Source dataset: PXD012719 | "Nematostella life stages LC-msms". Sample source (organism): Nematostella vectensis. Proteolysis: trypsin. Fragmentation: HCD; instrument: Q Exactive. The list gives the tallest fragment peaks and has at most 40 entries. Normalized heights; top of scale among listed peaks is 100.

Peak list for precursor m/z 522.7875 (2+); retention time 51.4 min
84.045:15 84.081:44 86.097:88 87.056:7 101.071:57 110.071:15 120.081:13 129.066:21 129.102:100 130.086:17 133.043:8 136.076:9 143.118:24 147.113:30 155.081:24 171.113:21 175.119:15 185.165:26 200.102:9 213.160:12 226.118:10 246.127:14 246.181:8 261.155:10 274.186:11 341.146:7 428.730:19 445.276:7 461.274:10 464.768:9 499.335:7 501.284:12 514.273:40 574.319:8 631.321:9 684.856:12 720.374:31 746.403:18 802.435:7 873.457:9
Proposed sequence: VAQGIDSLNK
Posterior probability: 99%
Lower-ranked matches: none found
Elemental formula: C44H77N13O16; Calculated monoisotopic mass: 1043.5611 Da; Precursor mass error: -0.6 ppm; Matched intensity: 61%; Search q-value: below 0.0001; Source protein: Vesicle transport v-SNARE N-terminal domain-containing protein (NEMVEDRAFT_v1g242901, A7S502); Organism: Nematostella vectensis; Observed mass: 1043.560 Da
Labelled peaks: 84.045 imm(Q-NH3) | 84.081 imm(K-NH3) | 86.097 imm(L/I) | 87.056 imm(N) | 101.071 imm(Q) | 129.102 y1-H2O | 130.086 y1-NH3 | 143.118 a2 | 147.113 y1 | 171.113 b2 | 261.155 y2 | 428.730 y8-H2O++ | 461.274 y4 | 514.273 p-NH3++ | 746.403 y7